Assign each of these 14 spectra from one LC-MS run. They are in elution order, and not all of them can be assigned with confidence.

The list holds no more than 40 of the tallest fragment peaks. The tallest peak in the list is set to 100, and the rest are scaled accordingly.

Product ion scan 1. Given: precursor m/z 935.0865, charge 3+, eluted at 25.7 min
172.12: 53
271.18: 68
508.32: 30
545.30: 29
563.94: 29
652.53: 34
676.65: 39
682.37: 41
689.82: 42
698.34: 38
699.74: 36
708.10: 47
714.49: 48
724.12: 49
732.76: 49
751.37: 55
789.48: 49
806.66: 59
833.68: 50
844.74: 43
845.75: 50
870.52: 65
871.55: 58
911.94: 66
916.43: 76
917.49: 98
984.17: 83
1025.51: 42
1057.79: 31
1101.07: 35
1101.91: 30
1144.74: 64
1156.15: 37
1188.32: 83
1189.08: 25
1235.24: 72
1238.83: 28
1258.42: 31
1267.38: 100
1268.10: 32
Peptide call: NGVGTSSSM[+15.9949]GSGVSDDVFSSSRHESVSK - very likely
Explained peaks: 1267.38 y_25++, 1188.32 y_23++, 984.17 y_19++, 271.18 b_3, 911.94 y_17++, 1144.74 y_22++, 172.12 b_2, 833.68 y_15++, 1101.07 y_21++, 1057.79 y_20++, 1238.83 y_24++

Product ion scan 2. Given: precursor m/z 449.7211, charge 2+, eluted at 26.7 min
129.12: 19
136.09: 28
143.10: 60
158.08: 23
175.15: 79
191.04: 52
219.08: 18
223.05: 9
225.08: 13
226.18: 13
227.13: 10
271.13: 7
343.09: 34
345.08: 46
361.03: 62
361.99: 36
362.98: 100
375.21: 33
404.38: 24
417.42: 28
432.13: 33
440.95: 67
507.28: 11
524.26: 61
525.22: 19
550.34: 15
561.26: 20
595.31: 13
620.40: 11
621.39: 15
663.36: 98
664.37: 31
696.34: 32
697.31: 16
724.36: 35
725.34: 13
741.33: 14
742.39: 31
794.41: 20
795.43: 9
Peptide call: no peptide assigned

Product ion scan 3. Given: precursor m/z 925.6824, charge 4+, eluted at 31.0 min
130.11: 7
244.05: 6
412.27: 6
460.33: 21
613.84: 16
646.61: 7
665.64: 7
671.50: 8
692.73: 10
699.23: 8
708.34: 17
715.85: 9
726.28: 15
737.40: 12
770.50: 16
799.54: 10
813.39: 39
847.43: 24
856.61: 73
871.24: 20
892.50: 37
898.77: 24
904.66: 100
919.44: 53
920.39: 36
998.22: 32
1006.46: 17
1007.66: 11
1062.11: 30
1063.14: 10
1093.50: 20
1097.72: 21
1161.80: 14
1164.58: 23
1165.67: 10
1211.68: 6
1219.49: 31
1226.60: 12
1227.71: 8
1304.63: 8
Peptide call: LHREFHHGPDPTDTAPGEQAQDVASSPPESSFQK - very likely
Explained peaks: 856.61 b_15++, 919.44 y_8, 813.39 b_22+++, 920.39 y_8 13C, 998.22 b_18++, 1219.49 b_22++, 1062.11 b_19++, 847.43 b_15-H2O++, 898.77 b_25+++, 1164.58 y_11, 1097.72 b_20++, 460.33 y_8++, 1093.50 y_10, 708.34 y_6-NH3 or b_19+++, 1006.46 y_9, 770.50 b_13++, 613.84 b_10++, 1161.80 b_21++, 1226.60 b_10, 1165.67 y_11 13C, 1227.71 b_10 13C, 130.11 y_1-NH3, 665.64 b_18+++

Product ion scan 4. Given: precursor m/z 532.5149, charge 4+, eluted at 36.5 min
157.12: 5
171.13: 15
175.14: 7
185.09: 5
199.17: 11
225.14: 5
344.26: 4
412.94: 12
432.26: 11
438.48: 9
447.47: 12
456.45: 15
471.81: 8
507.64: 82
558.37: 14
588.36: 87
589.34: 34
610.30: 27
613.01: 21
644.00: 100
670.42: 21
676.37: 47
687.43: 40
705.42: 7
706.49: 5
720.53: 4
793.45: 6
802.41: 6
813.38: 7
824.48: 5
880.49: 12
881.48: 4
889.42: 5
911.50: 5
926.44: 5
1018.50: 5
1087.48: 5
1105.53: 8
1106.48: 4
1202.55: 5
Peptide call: TPTNARFDSPESHVGVAWR - near certain
Explained peaks: 644.00 y_17+++, 588.36 y_5, 676.37 y_18+++, 687.43 y_6, 589.34 y_5 13C, 610.30 y_16+++, 613.01 y_11++, 670.42 y_12++ or y_6-NH3, 456.45 y_8++, 171.13 a_2, 412.94 y_7++, 447.47 y_12+++ or y_8-H2O++, 432.26 y_3, 199.17 b_2, 175.14 y_1, 911.50 y_8, 1087.48 b_10, 157.12 y_1-H2O, 824.48 y_7

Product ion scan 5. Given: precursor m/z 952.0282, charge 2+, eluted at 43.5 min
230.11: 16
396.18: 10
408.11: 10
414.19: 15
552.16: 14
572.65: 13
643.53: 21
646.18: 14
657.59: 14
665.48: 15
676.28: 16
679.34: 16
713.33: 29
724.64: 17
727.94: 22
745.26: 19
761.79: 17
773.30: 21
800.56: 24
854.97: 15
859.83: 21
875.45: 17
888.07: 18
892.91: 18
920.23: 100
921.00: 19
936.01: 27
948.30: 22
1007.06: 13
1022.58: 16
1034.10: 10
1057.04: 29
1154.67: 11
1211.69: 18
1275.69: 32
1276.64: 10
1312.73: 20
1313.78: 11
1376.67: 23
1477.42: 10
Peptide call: LATQLTGPVM[+15.9949]PVRNVYK - very likely
Explained peaks: 1275.69 y_11, 800.56 y_14-H2O++, 1376.67 y_12, 859.83 y_15++, 875.45 y_7, 1022.58 y_8, 679.34 y_5, 414.19 b_4, 1276.64 y_11 13C, 396.18 b_4-H2O

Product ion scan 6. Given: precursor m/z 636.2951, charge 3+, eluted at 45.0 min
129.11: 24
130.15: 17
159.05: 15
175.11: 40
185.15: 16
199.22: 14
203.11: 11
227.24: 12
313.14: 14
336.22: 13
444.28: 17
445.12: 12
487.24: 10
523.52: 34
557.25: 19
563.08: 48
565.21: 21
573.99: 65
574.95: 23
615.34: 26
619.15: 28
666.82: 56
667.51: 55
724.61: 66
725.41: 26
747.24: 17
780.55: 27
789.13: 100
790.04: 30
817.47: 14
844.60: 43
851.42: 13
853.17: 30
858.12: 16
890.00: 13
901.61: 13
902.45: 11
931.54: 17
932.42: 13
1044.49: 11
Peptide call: DSQEDWTTFTHDRIR - near certain
Explained peaks: 789.13 y_12++, 724.61 y_11++, 573.99 y_9++, 666.82 y_10++, 175.11 y_1, 523.52 y_8++, 853.17 y_13++, 557.25 b_5-H2O, 444.28 y_3, 185.15 b_2-H2O, 858.12 b_14-H2O++, 159.05 imm. W, 313.14 b_3-H2O, 203.11 b_2

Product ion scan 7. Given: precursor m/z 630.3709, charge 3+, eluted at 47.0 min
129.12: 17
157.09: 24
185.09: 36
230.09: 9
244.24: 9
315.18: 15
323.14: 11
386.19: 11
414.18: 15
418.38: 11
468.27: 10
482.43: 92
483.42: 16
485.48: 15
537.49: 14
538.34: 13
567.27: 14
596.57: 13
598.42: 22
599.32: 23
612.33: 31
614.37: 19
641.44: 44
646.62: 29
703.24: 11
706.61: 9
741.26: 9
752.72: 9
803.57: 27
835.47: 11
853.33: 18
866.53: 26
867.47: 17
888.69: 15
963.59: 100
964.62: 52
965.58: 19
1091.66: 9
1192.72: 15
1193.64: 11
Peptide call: IAVSNIVTQPPQPGAIRK - near certain
Explained peaks: 963.59 y_9, 482.43 y_9++, 964.62 y_9 13C, 641.44 y_6, 185.09 b_2, 646.62 y_12++, 803.57 y_15++, 866.53 y_8, 157.09 a_2, 598.42 b_6, 853.33 y_16++, 129.12 y_1-H2O, 867.47 y_8 13C, 888.69 y_17++, 1192.72 y_11, 1193.64 y_11 13C, 703.24 y_13++, 468.27 b_5-NH3, 244.24 y_4++, 1091.66 y_10

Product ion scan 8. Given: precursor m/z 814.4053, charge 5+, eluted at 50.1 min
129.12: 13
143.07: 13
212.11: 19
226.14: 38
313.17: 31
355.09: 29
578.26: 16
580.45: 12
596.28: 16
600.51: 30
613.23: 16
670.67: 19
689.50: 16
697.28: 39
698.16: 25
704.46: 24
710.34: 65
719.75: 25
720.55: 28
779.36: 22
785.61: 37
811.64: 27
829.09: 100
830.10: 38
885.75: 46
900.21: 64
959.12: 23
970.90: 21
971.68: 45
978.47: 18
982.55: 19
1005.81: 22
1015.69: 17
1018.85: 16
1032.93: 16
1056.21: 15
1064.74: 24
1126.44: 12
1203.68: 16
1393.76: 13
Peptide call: AAPQSPSVPKKPGPPVLSSDPNM[+15.9949]LSNEEAGHHFEQMLK - likely or AAPQSPSVPKKPGPPVLSSDPNMLSNEEAGHHFEQM[+15.9949]LK - long shot
Positional isomers that this scan does not fully resolve.
Explained peaks (top candidate): 829.09 y_14++, 885.75 y_15++, 785.61 y_13++, 720.55 b_15++, 1064.74 y_18++, 959.12 y_16++, 970.90 b_20++, 212.11 a_3, 129.12 y_1-H2O, 143.07 b_2, 1126.44 y_9

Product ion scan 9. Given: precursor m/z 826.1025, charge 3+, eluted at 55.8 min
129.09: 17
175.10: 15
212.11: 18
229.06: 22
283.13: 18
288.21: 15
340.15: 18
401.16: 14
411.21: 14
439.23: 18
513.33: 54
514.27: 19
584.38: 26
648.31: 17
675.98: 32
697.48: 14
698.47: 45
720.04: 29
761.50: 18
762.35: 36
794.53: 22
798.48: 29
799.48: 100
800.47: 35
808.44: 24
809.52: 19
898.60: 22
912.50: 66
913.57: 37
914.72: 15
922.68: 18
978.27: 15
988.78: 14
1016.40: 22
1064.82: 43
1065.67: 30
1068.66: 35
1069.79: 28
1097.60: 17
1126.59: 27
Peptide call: EVLSQGQQQGAPNAGVITNAPLQR - very likely
Explained peaks: 799.48 y_7, 912.50 y_8, 513.33 y_4, 698.47 y_6, 913.57 y_8 13C, 1068.66 y_10, 800.47 y_7 13C, 675.98 y_13++, 1069.79 y_10 13C, 1126.59 b_11, 584.38 y_5, 229.06 b_2, 514.27 y_4 13C, 175.10 y_1, 411.21 b_4-H2O

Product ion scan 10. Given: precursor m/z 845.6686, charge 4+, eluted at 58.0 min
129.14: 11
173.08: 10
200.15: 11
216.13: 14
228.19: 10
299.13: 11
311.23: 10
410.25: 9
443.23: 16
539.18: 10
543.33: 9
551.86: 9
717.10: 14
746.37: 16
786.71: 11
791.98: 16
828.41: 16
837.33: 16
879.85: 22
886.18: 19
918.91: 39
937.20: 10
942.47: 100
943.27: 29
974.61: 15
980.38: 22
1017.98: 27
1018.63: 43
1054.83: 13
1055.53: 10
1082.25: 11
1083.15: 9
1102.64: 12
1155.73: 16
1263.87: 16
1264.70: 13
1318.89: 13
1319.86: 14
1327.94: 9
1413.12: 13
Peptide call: LSQNIAVQTDFKTADSEVNTDQDIEKNLDK - very likely
Explained peaks: 942.47 y_25+++, 918.91 y_24+++, 1017.98 y_18++ or y_27+++, 1263.87 y_22++, 443.23 b_4, 1155.73 y_20++, 746.37 y_6, 974.61 y_8, 717.10 y_12++, 1318.89 y_11 or y_23-H2O++, 1413.12 y_25++, 1102.64 y_9, 1082.25 y_19++ or b_20++, 129.14 y_1-H2O, 311.23 b_3-H2O, 173.08 a_2, 551.86 y_9++, 1327.94 y_23++

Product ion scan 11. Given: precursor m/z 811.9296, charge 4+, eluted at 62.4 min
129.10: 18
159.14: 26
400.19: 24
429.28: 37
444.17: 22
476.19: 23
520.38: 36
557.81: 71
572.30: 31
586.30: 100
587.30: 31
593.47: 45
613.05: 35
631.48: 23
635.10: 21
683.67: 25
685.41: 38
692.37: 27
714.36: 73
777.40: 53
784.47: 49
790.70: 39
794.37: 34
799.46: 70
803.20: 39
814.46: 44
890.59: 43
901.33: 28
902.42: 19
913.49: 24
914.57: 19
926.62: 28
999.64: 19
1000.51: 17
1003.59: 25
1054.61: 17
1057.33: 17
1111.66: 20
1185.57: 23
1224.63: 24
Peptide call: SVQNSHFKEPLVSDEKSSELIITDSITLK - very likely
Explained peaks: 777.40 y_7, 890.59 y_8, 429.28 b_4, 159.14 a_2, 1003.59 y_9, 913.49 b_16++, 129.10 y_1-H2O, 1057.33 b_9

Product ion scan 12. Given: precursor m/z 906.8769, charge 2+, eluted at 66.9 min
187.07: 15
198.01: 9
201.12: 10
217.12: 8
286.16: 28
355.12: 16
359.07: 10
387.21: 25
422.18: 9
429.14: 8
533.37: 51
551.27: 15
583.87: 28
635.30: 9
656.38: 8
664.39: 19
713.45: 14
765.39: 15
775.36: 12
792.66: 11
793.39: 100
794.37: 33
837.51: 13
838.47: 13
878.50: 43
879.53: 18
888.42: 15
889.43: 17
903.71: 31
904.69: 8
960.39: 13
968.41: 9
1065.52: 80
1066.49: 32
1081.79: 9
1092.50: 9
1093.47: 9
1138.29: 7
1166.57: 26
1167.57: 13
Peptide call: no confident match

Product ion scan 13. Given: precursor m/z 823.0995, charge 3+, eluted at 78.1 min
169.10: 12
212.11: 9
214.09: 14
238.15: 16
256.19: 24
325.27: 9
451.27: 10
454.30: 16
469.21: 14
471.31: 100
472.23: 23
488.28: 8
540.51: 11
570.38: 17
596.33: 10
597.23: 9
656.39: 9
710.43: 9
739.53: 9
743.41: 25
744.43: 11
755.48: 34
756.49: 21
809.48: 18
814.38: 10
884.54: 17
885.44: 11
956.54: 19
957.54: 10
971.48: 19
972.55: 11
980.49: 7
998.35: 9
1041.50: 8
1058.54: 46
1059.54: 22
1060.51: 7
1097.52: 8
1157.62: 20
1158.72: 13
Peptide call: VNPASPSGVFPASVVSSEGQVPNLK - near certain
Explained peaks: 471.31 y_4, 1058.54 y_10, 755.48 y_7, 472.23 y_4 13C, 1059.54 y_10 13C, 1157.62 y_11, 956.54 b_10, 971.48 y_9, 809.48 b_9, 884.54 y_8, 570.38 y_5, 454.30 y_4-NH3, 214.09 b_2, 469.21 b_5, 1158.72 y_11 13C, 972.55 y_9 13C, 957.54 b_10 13C, 451.27 b_5-H2O, 710.43 b_8, 1041.50 y_10-NH3

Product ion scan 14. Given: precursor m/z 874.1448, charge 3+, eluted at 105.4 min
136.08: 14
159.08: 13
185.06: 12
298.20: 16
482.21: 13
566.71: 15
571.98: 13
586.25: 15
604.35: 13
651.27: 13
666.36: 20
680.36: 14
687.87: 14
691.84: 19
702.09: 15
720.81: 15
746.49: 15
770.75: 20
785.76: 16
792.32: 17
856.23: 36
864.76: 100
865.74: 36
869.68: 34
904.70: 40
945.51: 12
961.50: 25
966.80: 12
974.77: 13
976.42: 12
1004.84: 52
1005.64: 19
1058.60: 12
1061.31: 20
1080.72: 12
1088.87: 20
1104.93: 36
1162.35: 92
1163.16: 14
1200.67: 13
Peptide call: [+42.0106]-AALDSLSLFTSLGLSEQKARETLK - very likely
Explained peaks: 1162.35 y_21++, 1004.84 y_18++, 904.70 y_16++, 1104.93 y_20++, 961.50 y_17++, 1061.31 y_19++, 298.20 b_3, 680.36 y_12++, 482.21 b_5-H2O, 185.06 b_2

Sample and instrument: Species sampled: Homo sapiens. The sample: strain: HEK293T; material: cells; extract: GFP-Trap immunoprecipitate, on-bead tryptic digest. Digestion protease: trypsin. The spectra come from Orbitrap Fusion, and fragmentation was by HCD. Fragment tolerance: 0.5 m/z.